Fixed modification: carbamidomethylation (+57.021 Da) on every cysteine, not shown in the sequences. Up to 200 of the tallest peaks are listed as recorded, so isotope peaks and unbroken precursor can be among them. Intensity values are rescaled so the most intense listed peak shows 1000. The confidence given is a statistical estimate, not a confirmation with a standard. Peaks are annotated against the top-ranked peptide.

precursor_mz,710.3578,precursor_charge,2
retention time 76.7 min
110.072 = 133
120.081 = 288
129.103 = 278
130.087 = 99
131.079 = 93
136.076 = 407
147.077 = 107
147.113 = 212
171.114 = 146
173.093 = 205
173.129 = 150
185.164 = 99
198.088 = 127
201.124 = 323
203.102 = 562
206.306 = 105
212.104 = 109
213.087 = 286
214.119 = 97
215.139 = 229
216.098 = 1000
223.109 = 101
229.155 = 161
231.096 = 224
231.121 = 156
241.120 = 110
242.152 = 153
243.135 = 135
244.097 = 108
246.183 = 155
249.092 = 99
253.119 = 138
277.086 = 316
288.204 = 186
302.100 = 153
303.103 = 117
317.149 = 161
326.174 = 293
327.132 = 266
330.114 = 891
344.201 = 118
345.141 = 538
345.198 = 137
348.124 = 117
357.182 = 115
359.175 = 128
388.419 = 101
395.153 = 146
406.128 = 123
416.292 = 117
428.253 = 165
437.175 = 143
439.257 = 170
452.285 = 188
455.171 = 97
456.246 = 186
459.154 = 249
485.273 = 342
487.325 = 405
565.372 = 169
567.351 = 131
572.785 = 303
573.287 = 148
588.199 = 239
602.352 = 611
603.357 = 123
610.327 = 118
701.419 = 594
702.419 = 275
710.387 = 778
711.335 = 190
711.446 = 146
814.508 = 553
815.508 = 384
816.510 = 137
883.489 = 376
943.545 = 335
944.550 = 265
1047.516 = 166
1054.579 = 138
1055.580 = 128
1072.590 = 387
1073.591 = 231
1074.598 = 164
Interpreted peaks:
| m/z | ion |
|---|---|
| 147.113 | y1 +K |
| 246.183 | y2 +V |
| 416.292 | y4 +GL |
| 487.325 | y5 +A |
| 602.352 | y6 +D |
| 701.419 | y7 +V |
| 814.508 | y8 +L |
| 943.545 | y9 +E |
| 1072.590 | y10 +E |
| 610.327 | y11^2+ +M(+15.99) |
| 348.124 | b3 +EAM(+15.99) |
| 129.103 | y1-H2O |
| 130.087 | y1-NH3 |
| 229.155 | y2-NH3 |
| 1054.579 | y10-H2O |
| 330.114 | b3-H2O |
| 459.154 | b4-H2O |
| 588.199 | b5-H2O |
| 173.093 | a2 |
| 242.152 | int. AGL |
| 406.128 | int. M(+15.99)EE |
| 603.357 | y6 isotope |
| 702.419 | y7 isotope |
| 815.508 | y8 isotope |
| 816.510 | y8 2nd isotope |
| 944.550 | y9 isotope |
| 1055.580 | y10-H2O isotope |
| 1073.591 | y10 isotope |
| 1074.598 | y10 2nd isotope |
Leading candidate: EAM(+15.99)EELVDAGLVK (prob. 99%)
Molecular formula: C60H102N14O23S | Monoisotopic mass: 1418.6963 Da | Share of listed intensity explained: 40% | Protein: aldose reductase (akr1b1.1, Q6IQU1) | Precursor neutral mass: 1418.701 Da

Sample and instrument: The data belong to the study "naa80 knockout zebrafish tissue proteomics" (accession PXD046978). The biological source of the sample is Danio rerio. Proteolytic enzyme: trypsin. Spectra from Orbitrap Exploris 480, fragmentation method HCD.